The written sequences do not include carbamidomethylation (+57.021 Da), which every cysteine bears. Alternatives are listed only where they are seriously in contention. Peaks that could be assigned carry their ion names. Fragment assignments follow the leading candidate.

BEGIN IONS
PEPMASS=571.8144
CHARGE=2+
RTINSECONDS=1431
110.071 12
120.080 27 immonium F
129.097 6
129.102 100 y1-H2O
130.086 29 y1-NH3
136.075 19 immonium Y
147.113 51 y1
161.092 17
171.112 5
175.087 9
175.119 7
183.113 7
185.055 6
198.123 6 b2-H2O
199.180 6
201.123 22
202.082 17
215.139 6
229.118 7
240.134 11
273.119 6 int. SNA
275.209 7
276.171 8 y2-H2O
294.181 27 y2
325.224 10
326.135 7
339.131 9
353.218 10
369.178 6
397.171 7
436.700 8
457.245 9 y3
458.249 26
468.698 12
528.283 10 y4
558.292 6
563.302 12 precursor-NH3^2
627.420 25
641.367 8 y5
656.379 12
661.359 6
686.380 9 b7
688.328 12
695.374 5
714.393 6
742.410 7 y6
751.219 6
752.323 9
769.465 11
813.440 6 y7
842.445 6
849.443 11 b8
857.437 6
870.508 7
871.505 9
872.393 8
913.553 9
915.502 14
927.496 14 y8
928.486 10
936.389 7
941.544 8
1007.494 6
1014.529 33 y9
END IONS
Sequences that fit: {"KSNATIAYFK": "very high"}
Modified residues: none
Monoisotopic mass: 1141.6132 Da
Explained intensity: 48%
Bonds covered: 9 of 9
Protein: Chitinase ChiA (chiA, A5FB63)
Location: 1497-1506
Species: Flavobacterium johnsoniae
Order not shown by the fragments: none

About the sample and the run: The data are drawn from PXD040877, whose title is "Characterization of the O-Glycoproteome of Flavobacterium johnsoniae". Sampled organism(s): Flavobacterium johnsoniae UW101. Conditions of this sample: strain: UW101; extract: SDS-PAGE gel bands, trypsin digest. Digestion protease: trypsin. Instrument for these spectra: Orbitrap Fusion Lumos.